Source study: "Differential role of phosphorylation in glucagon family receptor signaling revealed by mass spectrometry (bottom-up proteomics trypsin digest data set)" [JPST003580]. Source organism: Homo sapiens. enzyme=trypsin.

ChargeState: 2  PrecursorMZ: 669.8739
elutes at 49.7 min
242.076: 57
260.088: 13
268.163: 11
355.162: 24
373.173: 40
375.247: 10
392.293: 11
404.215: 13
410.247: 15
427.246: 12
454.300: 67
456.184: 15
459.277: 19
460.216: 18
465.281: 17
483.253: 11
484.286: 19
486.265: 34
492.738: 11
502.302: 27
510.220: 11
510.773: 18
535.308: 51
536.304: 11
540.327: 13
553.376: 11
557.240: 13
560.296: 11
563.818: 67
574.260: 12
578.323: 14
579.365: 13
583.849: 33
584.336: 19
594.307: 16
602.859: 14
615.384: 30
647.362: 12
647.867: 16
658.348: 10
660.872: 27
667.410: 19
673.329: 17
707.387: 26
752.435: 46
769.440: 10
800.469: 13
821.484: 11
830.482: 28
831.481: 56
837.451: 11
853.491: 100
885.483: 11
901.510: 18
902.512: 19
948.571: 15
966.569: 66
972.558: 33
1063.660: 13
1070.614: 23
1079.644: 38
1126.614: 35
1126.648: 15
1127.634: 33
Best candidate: [+57.0215]-DSLLTHIQNLK 0.85
PTMs: carbamidomethylation on the N-terminus | Theoretical neutral mass: 1337.7303 Da | Precursor mass error: +2.2 ppm | Matched intensity: 42% | Protein: Transportin-3 (TNPO3, Q9Y5L0) | Protein positions: 88-98 | Organism: Homo sapiens | Measured neutral mass: 1337.733 Da
Explained peaks: 502.302 = y4; 615.384 = y5; 752.435 = y6; 853.491 = y7; 427.246 = y7++; 966.569 = y8; 1079.644 = y9; 540.327 = y9++; 583.849 = y10++; 260.088 = b2; 373.173 = b3; 486.265 = b4; 837.451 = b7; 483.253 = b8++; 484.286 = y4-H2O; 948.571 = y8-H2O; 242.076 = b2-H2O; 355.162 = b3-H2O; 660.872 = p-H2O++; 465.281 = int. LLTH